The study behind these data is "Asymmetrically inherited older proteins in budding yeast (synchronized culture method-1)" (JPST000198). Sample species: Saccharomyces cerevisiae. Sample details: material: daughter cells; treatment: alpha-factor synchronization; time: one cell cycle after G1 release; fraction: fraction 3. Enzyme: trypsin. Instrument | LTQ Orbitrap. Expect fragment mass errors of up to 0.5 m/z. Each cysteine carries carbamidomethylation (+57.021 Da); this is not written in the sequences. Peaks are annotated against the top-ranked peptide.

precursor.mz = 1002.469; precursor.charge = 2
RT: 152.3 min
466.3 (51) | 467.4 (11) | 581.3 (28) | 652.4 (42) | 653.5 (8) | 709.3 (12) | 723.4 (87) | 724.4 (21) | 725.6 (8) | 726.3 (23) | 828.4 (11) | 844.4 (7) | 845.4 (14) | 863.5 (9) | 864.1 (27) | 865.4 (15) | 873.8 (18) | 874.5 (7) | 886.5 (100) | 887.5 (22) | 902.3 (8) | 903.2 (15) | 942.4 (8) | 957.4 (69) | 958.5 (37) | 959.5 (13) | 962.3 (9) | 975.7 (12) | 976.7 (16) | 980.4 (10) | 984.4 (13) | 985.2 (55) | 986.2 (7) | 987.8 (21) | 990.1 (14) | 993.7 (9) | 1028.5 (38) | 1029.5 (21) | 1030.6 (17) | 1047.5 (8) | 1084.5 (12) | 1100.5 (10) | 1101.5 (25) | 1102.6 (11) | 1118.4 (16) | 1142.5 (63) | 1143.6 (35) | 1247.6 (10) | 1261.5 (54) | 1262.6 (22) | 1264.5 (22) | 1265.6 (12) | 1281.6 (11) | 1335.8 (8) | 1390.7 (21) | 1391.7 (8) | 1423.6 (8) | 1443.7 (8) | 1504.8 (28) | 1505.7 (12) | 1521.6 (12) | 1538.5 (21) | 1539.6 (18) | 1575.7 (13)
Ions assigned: 903.2 y7 | 1047.5 y9 | 957.4 b8 | 1101.5 b10 | 1264.5 b11 | 942.4 y8-H2O | 466.3 b4-H2O | 581.3 b5-H2O | 1084.5 b10-NH3 | 1247.6 b11-NH3 | 993.7 p-H2O^2 | 958.5 b8 iso1 | 1102.6 b10 iso1 | 1265.6 b11 iso1
Proposed sequence: KLNKDETQSGYSTTEM(ox)R
Posterior probability: 90%
Mods: oxidation on M16
Monoisotopic mass: 2002.9266 Da
Explained intensity: 23%
Cleavages seen: 3 of 16
Organism: Saccharomyces cerevisiae
Measured neutral mass: 2002.923 Da
Order not fixed by the main ion series: K1-Q8, S9-G10, S12-R17